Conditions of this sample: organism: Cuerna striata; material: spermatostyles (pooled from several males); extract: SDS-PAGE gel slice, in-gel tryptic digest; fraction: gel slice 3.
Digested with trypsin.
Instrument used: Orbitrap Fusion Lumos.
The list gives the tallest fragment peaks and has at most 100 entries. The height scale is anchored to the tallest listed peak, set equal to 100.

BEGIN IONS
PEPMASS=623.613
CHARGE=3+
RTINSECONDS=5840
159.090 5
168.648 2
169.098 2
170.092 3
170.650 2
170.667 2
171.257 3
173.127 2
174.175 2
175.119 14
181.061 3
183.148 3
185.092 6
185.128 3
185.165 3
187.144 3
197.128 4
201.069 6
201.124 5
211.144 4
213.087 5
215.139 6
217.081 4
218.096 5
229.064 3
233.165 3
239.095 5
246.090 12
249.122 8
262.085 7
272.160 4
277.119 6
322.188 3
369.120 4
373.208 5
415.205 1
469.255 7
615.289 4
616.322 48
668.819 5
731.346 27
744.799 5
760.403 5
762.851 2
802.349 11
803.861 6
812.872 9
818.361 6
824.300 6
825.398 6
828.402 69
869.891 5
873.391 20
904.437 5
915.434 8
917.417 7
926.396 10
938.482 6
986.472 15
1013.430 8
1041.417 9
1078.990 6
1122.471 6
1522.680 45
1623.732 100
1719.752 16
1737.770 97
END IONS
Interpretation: MNTGEQASLSPDFFFR, carrying a sodium ion in place of a proton (+21.982 Da) at an undetermined site, fairly confident, 90%
Source protein: Persulfide dioxygenase ETHE1, mitochondrial (g.29162, A0A1B6FJV1)
Measured neutral mass: 1867.817 Da
Peaks accounted for:
173.13 int. SL-CO
175.12 y1
185.09 int. SP
201.12 int. SL
213.09 int. PD
218.10 a2
229.06 b2-NH3
246.09 b2
272.16 int. ASL
322.19 y2
469.26 y3
616.32 y4
731.35 y5
803.86 y14-NH3++
828.40 y6
915.43 y7
1013.43 a10
1041.42 b10
1522.68 y13
1623.73 y14
1719.75 y15-H2O
1737.77 y15